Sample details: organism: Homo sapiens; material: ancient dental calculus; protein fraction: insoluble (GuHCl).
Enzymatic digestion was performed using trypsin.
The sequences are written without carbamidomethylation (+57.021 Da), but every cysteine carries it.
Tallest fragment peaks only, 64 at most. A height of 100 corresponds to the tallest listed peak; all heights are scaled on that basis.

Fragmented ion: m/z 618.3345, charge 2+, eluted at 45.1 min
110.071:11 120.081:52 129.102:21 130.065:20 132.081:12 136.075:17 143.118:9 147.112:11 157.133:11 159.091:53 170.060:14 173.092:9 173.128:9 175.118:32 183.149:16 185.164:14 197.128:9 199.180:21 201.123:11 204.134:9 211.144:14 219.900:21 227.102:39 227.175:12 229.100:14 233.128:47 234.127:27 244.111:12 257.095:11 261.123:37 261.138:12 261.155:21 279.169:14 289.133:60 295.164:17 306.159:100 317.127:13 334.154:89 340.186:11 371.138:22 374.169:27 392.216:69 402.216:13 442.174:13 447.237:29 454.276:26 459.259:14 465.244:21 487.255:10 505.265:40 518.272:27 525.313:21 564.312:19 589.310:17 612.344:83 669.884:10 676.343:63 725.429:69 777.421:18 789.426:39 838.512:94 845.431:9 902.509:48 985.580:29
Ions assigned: y1 (175.12), y4 (518.27), y5 (589.31), y6 (676.34), y7 (789.43), y8 (902.51), b2 (334.15), b3 (447.24), y4-CH4SO (454.28), y5-CH4SO (525.31), y6-CH4SO (612.34), y7-CH4SO (725.43), y8-CH4SO (838.51), y9-CH4SO (985.58), a2 (306.16), Imm-F (120.08), Imm-W (159.09)
Suggested sequence: WFLLSAPVM(+15.99)R - 98%
Precursor error: +1.0 ppm; Share of listed intensity explained: 50%; Bonds covered: 6 of 9